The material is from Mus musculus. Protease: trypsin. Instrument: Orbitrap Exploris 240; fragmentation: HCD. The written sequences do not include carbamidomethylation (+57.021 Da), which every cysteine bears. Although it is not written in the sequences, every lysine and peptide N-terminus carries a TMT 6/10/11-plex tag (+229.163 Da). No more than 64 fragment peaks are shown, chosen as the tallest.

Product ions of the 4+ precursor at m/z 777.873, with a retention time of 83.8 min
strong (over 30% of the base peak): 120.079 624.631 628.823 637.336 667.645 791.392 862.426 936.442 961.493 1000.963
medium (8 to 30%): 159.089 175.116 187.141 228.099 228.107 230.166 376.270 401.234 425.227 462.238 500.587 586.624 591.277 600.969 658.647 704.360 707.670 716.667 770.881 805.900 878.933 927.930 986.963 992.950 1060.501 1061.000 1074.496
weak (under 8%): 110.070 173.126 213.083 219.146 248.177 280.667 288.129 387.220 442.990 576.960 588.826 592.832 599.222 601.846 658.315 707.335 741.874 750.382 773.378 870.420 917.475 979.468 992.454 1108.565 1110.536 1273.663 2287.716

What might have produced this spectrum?
#1 SSRPTFPRDPEGAEDEFVASIETWR [0.99]

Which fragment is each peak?
imm F 120.079 | y(7) 862.426 | b(15)^3+ 624.631 | b(15)^2+ 936.442 | y(6) 791.392 | b(16)^2+ 1000.963 | b(9)^2+ 637.336 | y(8) 961.493 | b(9)-17^2+ 628.823 | b(16)^3+ 667.645 | y(4) 591.277 | y(1) 175.116 | y(3) 462.238 | b(15)-17^2+ 927.930 | b(17)^3+ 716.667 | b(9)^3+ 425.227 | cleaved tag 230.166 | y(5) 704.360 | b(17)^2+ 1074.496 | b(16)-17^2+ iso1 992.950 | b(14)^2+ 878.933 | imm W 159.089 | b(11)^3+ 500.587 | b(13)-17^2+ 805.900 | b(14)-17^2+ 870.420 | b(16)-17^2+ 992.454 | DP internal 213.083 | b(11)^2+ 750.382 | y(9) 1108.565 | b(11)-17^2+ 741.874 | PEGAED internal 599.222 | b(9) 1273.663 | b(3)^2+ 280.667 | TW internal 288.129